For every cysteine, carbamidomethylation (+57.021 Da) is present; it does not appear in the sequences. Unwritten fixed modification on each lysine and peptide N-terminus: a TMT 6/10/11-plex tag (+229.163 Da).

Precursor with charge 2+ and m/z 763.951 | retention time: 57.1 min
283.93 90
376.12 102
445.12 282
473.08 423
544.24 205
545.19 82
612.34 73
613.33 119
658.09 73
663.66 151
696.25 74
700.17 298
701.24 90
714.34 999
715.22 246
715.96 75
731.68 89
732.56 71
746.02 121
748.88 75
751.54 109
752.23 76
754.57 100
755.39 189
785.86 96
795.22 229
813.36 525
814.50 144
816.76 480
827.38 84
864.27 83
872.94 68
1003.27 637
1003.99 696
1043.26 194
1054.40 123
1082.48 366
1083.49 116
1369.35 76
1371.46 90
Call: SQPASIPGSPK
Confidence: confident
Chemical formula: C62[13C]8H117N15[15N]2O20
Calculated mass: 1525.8870 Da
Share of listed intensity explained: 50%
From protein: Pleckstrin homology-like domain family B member 1 (Phldb1, Q6PDH0)
Observed mass: 1525.887 Da
Interpreted peaks: y1+ at 376.12, y2+ at 473.08, y5+ at 714.34, y6+ at 827.38, y9+ at 1082.48, b2+ at 445.12, b4+ at 613.33, b5+ at 700.17, b6+ at 813.36, b9+ at 1054.40, y5-H2O+ at 696.25, prec-H2O++ at 754.57, b5+ isotope at 701.24, y5+ isotope at 715.22, b6+ isotope at 814.50, y9+ isotope at 1083.49

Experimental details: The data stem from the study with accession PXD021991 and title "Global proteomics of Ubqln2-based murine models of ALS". Organisms in this study: Homo sapiens and Mus musculus. Recorded for this sample: material: hippocampus; tmt channels: Ubqln2 knockout and wild type littermates mixed; method: TMT10-plex SPS-MS3, Orbitrap Fusion; fraction: 7. Enzyme used for proteolysis: trypsin. For these spectra the fragmentation method was CID. MS2 resolution: low (0.5 m/z tolerance).